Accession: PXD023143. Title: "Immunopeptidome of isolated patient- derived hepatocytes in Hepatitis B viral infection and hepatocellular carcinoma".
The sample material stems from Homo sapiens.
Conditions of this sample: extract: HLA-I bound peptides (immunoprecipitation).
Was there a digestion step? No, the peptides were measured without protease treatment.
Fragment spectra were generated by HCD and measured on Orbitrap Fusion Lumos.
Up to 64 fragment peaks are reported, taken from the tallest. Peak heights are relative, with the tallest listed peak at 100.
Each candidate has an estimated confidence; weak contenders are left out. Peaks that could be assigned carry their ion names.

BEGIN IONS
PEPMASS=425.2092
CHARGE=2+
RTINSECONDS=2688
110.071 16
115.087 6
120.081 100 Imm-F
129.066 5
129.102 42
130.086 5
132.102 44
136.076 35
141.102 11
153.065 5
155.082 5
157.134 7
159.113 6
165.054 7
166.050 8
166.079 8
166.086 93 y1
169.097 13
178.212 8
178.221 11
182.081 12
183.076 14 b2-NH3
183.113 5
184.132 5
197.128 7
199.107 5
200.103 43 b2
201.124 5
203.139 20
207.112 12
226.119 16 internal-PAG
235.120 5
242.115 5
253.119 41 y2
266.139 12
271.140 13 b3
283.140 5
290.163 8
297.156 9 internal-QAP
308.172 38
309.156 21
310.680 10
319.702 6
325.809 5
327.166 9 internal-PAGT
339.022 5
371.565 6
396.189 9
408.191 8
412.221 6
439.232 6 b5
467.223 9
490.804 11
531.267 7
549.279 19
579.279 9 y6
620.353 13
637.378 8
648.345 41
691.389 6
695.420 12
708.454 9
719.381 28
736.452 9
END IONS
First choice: AQAPAGTSF (0.98)
Mass error: +1.2 ppm
Bond coverage: 5 of 8
Protein match: Ankyrin repeat and KH domain-containing protein 1 (ANKHD1, Q8IWZ3)
Organism: Homo sapiens
Observed mass: 848.404 Da
Residues whose order the peaks leave open: A1-Q2, P4-A5, G6-T7